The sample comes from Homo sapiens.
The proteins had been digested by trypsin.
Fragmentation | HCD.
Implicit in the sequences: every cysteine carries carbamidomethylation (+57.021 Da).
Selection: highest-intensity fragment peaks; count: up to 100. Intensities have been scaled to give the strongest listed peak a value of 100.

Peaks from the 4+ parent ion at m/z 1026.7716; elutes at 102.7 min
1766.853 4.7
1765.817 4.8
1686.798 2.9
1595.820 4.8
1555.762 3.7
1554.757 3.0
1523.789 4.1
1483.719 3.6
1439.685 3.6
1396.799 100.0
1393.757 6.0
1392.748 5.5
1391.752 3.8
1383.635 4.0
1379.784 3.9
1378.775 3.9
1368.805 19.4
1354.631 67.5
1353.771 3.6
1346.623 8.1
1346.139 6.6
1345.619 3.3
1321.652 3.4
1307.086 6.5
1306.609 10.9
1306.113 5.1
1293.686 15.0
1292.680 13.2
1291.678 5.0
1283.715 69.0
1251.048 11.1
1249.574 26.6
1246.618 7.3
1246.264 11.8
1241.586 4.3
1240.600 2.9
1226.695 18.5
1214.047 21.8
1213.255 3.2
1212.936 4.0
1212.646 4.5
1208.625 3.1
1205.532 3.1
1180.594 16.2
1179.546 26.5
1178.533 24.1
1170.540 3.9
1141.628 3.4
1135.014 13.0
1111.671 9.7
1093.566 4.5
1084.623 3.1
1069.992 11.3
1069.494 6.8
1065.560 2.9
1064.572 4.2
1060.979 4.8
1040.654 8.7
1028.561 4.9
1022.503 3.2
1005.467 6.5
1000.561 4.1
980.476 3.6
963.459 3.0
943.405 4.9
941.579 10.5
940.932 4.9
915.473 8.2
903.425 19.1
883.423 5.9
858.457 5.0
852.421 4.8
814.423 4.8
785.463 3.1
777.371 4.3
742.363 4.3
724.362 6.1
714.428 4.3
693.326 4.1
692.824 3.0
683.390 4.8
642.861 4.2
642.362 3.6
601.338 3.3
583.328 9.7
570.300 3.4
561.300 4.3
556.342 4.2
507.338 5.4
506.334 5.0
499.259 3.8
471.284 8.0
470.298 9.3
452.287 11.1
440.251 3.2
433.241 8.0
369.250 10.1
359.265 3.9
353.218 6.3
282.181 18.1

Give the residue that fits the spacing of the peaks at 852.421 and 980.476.
Spacing 128.055 -> glutamine (Q), residue mass 128.059.

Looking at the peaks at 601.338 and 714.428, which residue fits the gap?
The peaks are 113.090 apart, matching leucine or isoleucine (L/I) with residue mass 113.084.

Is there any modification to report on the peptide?
Yes, it bears carbamylation on the N-terminus.

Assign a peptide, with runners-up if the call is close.
[+43.0058]-VLLTMIARVADGLPLAASMQEDEQSGRDLQQYQSQAK
Confidence in the match: very strong, 99%
Runners-up: none found

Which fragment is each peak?
b13+ (1396.80), b12+ (1283.72), y24++ (1354.63), y22++ (1249.57), y20++ (1178.53), y21++ (1214.05), a13+ (1368.81), y24+++ (903.43), b11+ (1226.70), int. PLA (282.18), y19++ (1135.01), y18++ iso1 (1069.99), b4-H2O+ (452.29), y23++ iso1 (1306.61), b3+ (369.25), b5-H2O+ (583.33), b10+ (1111.67), b4+ (470.30), y4+ (433.24), b8++ (471.28), y18++ (1069.49), y17++ (1005.47), int. PLAA (353.22), y6+ (724.36), y15++ (883.42), y23++ (1306.11), y16++ (940.93), y18-NH3++ (1060.98), y7+ (852.42), y9+ (1093.57), b6+ (714.43), y5+ (561.30), b12++ iso1 (642.86), b10++ (556.34), b13-NH3+ (1379.78), b13-H2O+ (1378.78), y8+ (980.48), y26++ (1439.69), b12++ (642.36), y24-H2O++ (1345.62), b5+ (601.34), int. PLAAS (440.25), precursor-NH3++++ (1022.50), b7+ (785.46), y21-NH3++ (1205.53), y8-NH3+ (963.46), y31-H2O++ (1686.80)

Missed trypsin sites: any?
2, after R8 and R27.

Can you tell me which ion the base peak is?
Peak at m/z 1396.799, assigned b13+: the first 13 residues (VLLTMIARVADGL), charge 1+.

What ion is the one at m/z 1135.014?
The identity of the m/z 1135.014 peak is y19++: the last 19 residues (MQEDEQSGRDLQQYQSQAK), charge 2+.

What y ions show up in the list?
y4, y5, y6, y7, y8, y9, y15, y16, y17, y18, y19, y20, y21, y22, y23, y24 and y26.